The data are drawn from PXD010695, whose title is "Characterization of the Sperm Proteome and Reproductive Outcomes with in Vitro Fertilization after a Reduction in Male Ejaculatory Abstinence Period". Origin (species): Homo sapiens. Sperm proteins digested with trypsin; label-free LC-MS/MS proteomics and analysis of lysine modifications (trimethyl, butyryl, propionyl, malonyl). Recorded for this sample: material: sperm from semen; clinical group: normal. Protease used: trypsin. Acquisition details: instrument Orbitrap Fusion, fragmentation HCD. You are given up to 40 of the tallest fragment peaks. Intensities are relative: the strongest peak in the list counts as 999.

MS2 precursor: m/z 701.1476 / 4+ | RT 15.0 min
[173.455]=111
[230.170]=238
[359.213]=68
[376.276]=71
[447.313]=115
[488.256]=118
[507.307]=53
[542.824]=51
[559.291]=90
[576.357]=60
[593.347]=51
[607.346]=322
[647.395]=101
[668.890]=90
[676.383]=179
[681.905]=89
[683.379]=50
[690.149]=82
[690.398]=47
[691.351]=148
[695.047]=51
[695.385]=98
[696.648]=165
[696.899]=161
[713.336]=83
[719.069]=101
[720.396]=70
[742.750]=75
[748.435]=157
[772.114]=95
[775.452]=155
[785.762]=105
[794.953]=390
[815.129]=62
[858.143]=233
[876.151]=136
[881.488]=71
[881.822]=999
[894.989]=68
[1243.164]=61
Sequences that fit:
* [TMT6plex]-EEAPK[TMT6plex]AEPEK[TMT6plex]TEGAAEAK[TMT6plex] - very strong
PTMs: a TMT 6/10/11-plex tag on the N-terminus, a TMT 6/10/11-plex tag on K5, a TMT 6/10/11-plex tag on K10 and a TMT 6/10/11-plex tag on K18; Precursor error: -0.6 ppm; Explained intensity: 60%; Backbone bonds with an ion: 13 of 17; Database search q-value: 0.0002; Organism: Homo sapiens; Observed mass: 2800.561 Da; Order taken from the database: P4-K5, P8-E9, K10-E12
Matched peaks:
[173.455]=111 <unknown>
[230.170]=238 <whole tag>
[359.213]=68 <b1>
[376.276]=71 <y1>
[447.313]=115 <y2>
[488.256]=118 <b2>
[507.307]=53 <b5^2>
[542.824]=51 <b6^2>
[559.291]=90 <b3>
[576.357]=60 <y3>
[593.347]=51 <unknown>
[607.346]=322 <b7^2>
[647.395]=101 <y4>
[668.890]=90 <unknown>
[676.383]=179 <b12^3>
[681.905]=89 <y9^2>
[683.379]=50 <unknown>
[690.149]=82 <unknown>
[690.398]=47 <unknown>
[691.351]=148 <unknown>
[695.047]=51 <unknown>
[695.385]=98 <b13^3>
[696.648]=165 <parent-18^4>
[696.899]=161 <parent-17^4>
[713.336]=83 <unknown>
[719.069]=101 <b14^3>
[720.396]=70 <b9^2>
[742.750]=75 <b15^3>
[748.435]=157 <y15^3>
[772.114]=95 <y16^3>
[775.452]=155 <y6>
[785.762]=105 <b16^3>
[794.953]=390 <y11^2>
[815.129]=62 <y17^3>
[858.143]=233 <unknown>
[876.151]=136 <unknown>
[881.488]=71 <unknown>
[881.822]=999 <unknown>
[894.989]=68 <y13^2>
[1243.164]=61 <unknown>